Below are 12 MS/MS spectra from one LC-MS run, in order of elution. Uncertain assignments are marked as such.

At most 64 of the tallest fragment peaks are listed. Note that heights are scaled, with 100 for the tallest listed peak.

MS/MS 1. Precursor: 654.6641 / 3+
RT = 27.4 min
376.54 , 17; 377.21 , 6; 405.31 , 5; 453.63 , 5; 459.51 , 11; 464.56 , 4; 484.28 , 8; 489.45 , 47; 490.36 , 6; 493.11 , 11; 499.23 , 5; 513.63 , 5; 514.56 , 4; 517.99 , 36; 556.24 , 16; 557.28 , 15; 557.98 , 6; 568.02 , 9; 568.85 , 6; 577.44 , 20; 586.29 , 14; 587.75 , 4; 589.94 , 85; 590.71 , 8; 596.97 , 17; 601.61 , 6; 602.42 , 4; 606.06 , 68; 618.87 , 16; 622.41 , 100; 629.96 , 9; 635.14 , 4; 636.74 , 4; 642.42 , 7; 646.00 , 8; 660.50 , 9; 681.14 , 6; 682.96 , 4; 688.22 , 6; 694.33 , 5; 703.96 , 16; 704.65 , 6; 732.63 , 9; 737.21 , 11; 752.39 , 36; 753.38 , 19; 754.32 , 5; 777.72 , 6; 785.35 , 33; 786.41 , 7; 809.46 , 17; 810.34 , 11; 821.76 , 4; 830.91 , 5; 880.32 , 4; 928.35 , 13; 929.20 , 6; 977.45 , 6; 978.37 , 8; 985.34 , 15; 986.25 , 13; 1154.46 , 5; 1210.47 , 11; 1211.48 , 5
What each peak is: no ion series assigned
Best hit: unassigned

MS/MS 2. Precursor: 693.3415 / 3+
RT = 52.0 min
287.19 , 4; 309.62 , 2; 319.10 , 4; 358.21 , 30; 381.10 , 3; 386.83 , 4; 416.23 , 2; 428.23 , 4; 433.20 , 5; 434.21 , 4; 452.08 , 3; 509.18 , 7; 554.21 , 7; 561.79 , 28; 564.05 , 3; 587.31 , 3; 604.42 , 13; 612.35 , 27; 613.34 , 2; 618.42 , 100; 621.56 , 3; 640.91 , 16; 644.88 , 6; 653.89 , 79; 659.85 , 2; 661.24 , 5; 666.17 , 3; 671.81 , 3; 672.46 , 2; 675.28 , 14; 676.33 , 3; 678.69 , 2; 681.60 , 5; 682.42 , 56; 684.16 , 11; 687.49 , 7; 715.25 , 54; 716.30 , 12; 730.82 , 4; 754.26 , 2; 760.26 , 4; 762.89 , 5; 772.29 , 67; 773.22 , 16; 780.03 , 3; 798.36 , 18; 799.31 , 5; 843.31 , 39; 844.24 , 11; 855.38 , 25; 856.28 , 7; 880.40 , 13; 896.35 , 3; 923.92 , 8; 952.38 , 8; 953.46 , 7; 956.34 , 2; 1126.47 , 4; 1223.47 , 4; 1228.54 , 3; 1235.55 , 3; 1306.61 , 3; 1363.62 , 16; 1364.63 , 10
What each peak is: no ion series assigned
Best hit: unknown

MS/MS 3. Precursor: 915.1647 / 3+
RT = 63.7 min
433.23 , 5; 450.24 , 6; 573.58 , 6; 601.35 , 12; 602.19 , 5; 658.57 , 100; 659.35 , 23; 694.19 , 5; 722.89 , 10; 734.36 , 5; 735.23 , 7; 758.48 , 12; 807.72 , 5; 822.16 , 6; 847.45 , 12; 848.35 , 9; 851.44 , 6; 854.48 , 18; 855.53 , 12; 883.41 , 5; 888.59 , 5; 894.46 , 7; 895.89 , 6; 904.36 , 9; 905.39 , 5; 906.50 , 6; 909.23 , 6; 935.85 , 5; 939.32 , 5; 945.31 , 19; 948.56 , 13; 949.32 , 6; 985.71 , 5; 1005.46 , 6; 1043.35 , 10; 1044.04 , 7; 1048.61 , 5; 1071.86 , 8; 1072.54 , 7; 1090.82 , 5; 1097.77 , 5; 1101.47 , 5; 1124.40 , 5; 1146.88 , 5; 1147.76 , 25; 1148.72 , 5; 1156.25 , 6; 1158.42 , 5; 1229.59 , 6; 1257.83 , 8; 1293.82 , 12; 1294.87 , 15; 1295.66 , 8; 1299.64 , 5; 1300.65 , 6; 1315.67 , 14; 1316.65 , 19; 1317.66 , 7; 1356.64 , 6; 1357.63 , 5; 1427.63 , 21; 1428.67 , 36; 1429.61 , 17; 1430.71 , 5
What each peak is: no ion series assigned
Best hit: unassigned

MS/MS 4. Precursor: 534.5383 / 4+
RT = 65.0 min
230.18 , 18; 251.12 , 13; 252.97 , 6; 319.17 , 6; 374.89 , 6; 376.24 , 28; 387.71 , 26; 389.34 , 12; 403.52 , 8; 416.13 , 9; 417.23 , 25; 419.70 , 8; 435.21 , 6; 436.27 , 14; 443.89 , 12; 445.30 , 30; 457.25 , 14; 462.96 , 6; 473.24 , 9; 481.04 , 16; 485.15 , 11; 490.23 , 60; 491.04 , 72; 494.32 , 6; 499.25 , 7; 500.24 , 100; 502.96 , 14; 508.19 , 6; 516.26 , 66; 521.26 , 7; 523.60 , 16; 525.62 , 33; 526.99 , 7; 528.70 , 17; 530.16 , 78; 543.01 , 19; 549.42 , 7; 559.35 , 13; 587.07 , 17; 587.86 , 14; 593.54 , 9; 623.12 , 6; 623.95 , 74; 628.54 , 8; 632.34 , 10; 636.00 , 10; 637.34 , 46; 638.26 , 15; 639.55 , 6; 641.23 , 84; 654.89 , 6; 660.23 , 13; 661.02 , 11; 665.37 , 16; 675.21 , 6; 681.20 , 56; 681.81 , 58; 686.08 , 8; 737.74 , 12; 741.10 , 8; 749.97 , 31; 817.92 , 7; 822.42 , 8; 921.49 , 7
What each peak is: y1 +K(tmt) at 376.24, y2 +N at 490.23, y3 +F at 637.34, y3^2 at 319.17, y4^2 +H at 387.71, y5^2 +D at 445.30, y9^2 at 665.37, y12^2 +FSA at 817.92, b2^2 +(tmt)-RD at 251.12, b7^2 at 502.96, b8^2 +L at 559.35, b9^2 +E at 623.95, b10^2 +D at 681.81, b11^2 +H at 749.97, b11^3 at 500.24, a2 or y2-NH3 at 473.24, precursor-H2O^4 at 530.16, y3 13C at 638.26
Best hit: (tmt)-RDFSAPTLEDHFNK(tmt)
Estimated probability: 95%
PTMs: a TMT 6/10/11-plex tag on the N-terminus and a TMT 6/10/11-plex tag on K14
Matched intensity: 46%
Residues the ladder does not order: R1-D2, F3-A5, P6-T7

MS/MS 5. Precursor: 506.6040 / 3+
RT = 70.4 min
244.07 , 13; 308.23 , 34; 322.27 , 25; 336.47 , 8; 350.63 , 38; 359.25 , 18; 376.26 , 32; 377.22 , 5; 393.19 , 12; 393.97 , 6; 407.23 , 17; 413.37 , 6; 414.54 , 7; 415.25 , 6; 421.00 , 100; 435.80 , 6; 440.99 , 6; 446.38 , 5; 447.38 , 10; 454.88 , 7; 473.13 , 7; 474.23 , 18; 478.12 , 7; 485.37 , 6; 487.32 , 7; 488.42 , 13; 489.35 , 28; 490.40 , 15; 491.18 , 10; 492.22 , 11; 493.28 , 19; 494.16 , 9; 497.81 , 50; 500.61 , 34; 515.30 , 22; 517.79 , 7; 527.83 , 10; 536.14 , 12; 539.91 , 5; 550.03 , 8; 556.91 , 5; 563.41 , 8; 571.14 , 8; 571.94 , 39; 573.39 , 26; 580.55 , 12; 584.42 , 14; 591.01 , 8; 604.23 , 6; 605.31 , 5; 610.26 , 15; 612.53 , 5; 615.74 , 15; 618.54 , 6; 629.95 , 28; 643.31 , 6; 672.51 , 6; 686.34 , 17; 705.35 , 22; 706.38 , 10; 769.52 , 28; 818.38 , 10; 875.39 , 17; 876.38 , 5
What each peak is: no ion series assigned
Best hit: no reliable match

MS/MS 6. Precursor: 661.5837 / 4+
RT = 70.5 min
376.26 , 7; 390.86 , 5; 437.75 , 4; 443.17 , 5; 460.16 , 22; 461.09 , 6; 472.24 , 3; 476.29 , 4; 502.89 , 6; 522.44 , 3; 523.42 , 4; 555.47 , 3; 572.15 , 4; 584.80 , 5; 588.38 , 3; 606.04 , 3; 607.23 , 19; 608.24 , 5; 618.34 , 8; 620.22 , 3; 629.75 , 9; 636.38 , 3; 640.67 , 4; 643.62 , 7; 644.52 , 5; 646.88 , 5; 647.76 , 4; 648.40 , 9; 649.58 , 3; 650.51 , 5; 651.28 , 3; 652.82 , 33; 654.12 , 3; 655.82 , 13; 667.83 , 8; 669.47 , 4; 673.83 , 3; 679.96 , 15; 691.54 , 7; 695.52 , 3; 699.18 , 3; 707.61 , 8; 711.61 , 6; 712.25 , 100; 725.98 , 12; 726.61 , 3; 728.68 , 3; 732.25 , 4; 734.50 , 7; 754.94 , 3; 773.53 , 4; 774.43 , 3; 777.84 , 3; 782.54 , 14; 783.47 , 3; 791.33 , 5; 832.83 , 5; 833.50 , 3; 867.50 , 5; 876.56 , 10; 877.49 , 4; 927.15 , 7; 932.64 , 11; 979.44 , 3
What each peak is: y4 at 443.17, y5 +E at 572.15, y12^2 at 725.98, y13^2 +L at 782.54, y15^2 +ST at 876.56, y18^3 +PST at 679.96, b3 +(tmt)-VYD at 607.23, b5 +PS at 791.33, b7 +TS at 979.44, b14^2 at 932.64, y19-H2O^3 at 712.25, b3 13C at 608.24
Best hit: (tmt)-VYDPSTSTLNVRWDHAEGNPR
Estimated probability: 95%
PTMs: a TMT 6/10/11-plex tag on the N-terminus
Matched intensity: 41%
Residues the ladder does not order: V1-D3, P4-S5, N10-D14, H15-A16, G18-R21

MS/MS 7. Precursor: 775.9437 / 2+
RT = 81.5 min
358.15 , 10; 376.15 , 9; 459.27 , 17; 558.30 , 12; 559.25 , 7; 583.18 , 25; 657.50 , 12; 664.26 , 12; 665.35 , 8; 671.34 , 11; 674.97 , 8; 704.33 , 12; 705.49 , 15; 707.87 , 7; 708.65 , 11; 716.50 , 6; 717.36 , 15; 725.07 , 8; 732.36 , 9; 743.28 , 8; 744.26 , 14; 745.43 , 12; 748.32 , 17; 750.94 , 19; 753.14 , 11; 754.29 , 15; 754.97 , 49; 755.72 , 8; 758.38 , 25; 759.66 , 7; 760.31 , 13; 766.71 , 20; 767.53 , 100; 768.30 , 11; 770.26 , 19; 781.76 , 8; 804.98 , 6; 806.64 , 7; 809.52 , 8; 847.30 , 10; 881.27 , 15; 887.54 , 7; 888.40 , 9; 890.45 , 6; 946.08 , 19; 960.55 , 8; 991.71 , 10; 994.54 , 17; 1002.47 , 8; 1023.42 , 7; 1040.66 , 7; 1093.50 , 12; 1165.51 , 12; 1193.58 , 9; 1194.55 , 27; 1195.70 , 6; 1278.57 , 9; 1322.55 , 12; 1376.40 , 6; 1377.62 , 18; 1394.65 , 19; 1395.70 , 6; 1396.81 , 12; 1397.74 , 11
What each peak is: y5 at 664.26, y10 at 1193.58, b1 +(tmt)-Q at 358.15, b2 +T at 459.27, b3 +V at 558.30, b4 +I at 671.34, b5 +S at 758.38, b6 +E at 887.54
Best hit: (tmt)-QTVISENYLVR
Estimated probability: 60%
Next best: something unlisted, 40%

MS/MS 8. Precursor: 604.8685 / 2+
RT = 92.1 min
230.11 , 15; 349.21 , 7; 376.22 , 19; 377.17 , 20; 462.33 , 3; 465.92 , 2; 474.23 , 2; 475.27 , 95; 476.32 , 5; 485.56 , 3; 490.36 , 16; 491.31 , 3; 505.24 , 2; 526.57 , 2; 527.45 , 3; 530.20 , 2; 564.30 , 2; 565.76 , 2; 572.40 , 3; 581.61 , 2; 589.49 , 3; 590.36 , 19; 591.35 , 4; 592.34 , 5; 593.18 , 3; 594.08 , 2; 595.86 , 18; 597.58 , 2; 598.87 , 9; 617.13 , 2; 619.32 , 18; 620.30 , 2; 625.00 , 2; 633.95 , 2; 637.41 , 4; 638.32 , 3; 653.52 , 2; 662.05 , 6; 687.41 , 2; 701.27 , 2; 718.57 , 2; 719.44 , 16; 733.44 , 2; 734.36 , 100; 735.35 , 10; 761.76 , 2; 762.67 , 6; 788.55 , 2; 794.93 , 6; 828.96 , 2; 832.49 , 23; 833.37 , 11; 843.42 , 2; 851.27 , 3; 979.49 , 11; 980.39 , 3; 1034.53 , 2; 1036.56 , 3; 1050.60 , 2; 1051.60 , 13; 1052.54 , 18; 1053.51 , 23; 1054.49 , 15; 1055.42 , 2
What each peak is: y4 at 462.33, y7 +TLR at 832.49, b1 +(tmt)-F at 377.17, b7 at 1034.53, a1 at 349.21, a4 at 719.44, precursor-H2O^2 at 595.86, y7 13C at 833.37
Best hit: (tmt)-FTLRSSLR
Estimated probability: 40%
Next best: something unlisted, 60%

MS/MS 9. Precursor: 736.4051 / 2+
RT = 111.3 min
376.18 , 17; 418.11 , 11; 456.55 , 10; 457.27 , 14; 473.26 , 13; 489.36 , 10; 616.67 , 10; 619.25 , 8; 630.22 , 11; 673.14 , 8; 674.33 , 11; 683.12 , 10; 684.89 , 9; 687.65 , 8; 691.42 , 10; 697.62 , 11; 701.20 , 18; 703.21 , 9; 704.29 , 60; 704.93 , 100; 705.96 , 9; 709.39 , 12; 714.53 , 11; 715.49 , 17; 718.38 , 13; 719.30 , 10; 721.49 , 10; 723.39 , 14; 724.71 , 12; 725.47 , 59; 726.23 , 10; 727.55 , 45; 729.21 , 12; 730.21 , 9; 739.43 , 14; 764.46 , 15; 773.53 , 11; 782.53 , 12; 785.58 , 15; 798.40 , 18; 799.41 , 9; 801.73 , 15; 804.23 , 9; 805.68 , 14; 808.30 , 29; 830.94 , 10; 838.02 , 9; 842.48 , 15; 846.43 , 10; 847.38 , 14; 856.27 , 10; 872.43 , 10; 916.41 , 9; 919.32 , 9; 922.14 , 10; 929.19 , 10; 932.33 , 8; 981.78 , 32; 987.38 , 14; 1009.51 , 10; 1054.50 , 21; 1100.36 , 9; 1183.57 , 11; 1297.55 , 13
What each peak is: y3 +ENR at 418.11, y5 +PD at 630.22, y7 +LL at 856.27, y8 +M at 987.38, y9 +I at 1100.36, b5 at 729.21, b6 +L at 842.48, b8 +PD at 1054.50, b9 +E at 1183.57, b10 +N at 1297.55, a3 at 457.27, precursor-H2O^2 at 727.55
Best hit: (tmt)-AAIMLLPDENR
Estimated probability: 70%
Next best: something unlisted, 30%

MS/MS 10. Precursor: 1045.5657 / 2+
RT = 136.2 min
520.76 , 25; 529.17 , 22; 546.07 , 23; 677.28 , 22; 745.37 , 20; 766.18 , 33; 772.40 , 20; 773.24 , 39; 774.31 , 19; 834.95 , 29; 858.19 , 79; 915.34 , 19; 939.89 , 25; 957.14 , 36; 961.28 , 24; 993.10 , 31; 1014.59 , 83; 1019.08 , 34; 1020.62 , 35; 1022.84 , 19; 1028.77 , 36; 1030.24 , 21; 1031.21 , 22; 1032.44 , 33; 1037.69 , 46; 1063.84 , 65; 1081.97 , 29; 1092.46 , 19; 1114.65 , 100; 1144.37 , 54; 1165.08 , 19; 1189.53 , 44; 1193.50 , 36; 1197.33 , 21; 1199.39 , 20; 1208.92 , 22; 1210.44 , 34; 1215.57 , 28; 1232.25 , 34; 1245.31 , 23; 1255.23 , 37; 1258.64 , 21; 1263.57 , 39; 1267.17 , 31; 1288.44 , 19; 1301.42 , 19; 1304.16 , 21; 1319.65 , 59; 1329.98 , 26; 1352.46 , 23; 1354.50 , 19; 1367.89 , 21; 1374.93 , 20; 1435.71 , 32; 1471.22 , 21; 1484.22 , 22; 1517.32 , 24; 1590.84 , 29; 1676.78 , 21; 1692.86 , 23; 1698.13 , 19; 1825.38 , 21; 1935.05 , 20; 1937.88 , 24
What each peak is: no ion series assigned
Best hit: no confident match

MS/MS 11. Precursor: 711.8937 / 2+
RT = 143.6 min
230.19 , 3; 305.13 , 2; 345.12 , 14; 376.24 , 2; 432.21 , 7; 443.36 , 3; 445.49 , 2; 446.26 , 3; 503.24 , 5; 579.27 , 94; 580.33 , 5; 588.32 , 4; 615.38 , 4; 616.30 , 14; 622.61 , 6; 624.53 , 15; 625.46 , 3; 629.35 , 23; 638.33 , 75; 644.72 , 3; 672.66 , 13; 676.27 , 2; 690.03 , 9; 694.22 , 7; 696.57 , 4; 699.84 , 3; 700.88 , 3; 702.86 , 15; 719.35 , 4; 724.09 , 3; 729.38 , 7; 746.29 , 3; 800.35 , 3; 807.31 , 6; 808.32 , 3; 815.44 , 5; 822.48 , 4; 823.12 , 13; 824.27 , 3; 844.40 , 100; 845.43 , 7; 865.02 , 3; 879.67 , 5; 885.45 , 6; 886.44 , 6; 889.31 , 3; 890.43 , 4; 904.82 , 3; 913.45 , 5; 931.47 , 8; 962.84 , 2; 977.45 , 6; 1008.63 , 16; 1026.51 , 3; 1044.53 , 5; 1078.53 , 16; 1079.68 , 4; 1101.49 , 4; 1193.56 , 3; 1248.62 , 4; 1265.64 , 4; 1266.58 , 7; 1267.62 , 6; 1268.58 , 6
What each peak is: no ion series assigned
Best hit: not identified

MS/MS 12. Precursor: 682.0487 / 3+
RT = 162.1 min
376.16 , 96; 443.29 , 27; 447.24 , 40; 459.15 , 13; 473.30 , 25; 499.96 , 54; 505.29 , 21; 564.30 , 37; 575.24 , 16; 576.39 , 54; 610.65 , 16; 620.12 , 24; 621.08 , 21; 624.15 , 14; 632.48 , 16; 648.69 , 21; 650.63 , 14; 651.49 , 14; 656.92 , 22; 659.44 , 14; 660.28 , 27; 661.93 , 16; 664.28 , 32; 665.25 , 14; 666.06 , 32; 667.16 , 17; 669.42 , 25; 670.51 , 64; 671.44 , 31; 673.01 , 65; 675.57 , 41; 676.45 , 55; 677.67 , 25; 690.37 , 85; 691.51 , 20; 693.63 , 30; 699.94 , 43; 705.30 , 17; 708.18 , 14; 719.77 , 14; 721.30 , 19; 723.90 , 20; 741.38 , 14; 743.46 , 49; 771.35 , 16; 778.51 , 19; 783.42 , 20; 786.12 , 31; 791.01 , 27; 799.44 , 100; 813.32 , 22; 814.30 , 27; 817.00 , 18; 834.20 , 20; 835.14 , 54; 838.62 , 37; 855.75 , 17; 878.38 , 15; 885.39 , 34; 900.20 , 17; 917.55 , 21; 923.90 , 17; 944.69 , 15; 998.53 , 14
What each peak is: y1 +K(tmt) at 376.16, y2 +A at 447.24, y3 +E at 576.39, y4 +N at 690.37, y6 +NL at 917.55, y6^2 at 459.15, y10^2 at 651.49, b5 at 743.46, b6 +A at 814.30, b7 +A at 885.39, b7^2 at 443.29, b8 +I at 998.53, b8^2 at 499.96, b9^2 +E at 564.30, b13^2 at 799.44, b14^2 +A at 835.14, y4 13C at 691.51
Best hit: (tmt)-AEALEAAIENLNEAK(tmt)
Estimated probability: 99%
PTMs: a TMT 6/10/11-plex tag on the N-terminus and a TMT 6/10/11-plex tag on K15
Matched intensity: 40%
Residues the ladder does not order: A1-E5, N10-L11

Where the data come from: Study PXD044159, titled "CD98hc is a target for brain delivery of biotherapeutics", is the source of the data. Sample source (organism): Homo sapiens. Brain capillaries lysed in DDM buffer, sonicated, reduced/alkylated, TCA-precipitated, LysC/trypsin digested, TMT 10-plex labelled, pooled, high-pH reversed-phase fractionated into 8 fractions; LC-MS2/MS3 on Orbitrap Fusion. Proteolysis: trypsin. The instrument was Orbitrap Fusion, and the fragmentation method was CID. Fragment tolerance: 0.5 m/z.